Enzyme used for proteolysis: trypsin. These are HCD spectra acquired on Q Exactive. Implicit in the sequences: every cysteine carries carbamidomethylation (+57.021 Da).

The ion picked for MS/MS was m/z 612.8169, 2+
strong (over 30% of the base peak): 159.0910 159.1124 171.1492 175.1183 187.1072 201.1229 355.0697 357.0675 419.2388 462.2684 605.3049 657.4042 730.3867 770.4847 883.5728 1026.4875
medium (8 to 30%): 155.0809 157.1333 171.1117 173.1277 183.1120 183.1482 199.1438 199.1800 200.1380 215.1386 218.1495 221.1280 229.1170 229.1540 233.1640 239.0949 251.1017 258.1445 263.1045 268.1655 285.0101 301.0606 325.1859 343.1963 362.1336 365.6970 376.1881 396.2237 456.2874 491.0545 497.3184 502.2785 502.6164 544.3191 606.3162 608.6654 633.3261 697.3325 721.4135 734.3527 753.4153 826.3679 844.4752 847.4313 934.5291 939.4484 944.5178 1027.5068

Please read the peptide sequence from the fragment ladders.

A precursor at m/z 612.8169 with charge 2+ means a neutral mass of 1223.619 Da.

Reading from the C-terminal end, the y series starts at water plus a proton (19.018):
y1 175.1183: +156.1005 = R
y3 419.2388: +244.1205 = possibly F + P, or L/I + M
y5 697.3325: +278.0937 = possibly D + Y, or F + M, or M + M(+15.99)
y6 826.3679: +129.0354 = E
y7 939.4484: +113.0805 = L/I
y8 1026.4875: +87.0391 = S
Subtract the last y ion from the whole peptide (MH+): 198.14 = tentatively V + V

So far the sequence reads (198.14 Da)SLE(278.0937 Da)(244.1205 Da)R, with masses in place of the unread parts. I and L are not distinguished.

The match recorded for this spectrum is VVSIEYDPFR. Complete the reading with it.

- VV: calculated 198.137, observed 198.14
- YD: calculated 278.090, observed 278.0937
- PF: calculated 244.121, observed 244.1205
Calculated mass 1223.619 Da; observed 1223.619 Da.

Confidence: confident, 99%
Ions assigned:
| m/z | ion |
|---|---|
| 171.15 | a(2) |
| 175.12 | y(1) |
| 199.14 | b(2) |
| 268.17 | b(3)-H2O |
| 419.24 | y(3) |
| 697.33 | y(5) |
| 826.37 | y(6) |
| 939.45 | y(7) |
| 1026.49 | y(8) |
Likely interfering peptide: ITQLLLANALR (2+, m/z 613.38): b(2) 215.14, b(3) 343.20, y(5) 544.32, y(6) 657.40, y(7) 770.48, y(8) 883.57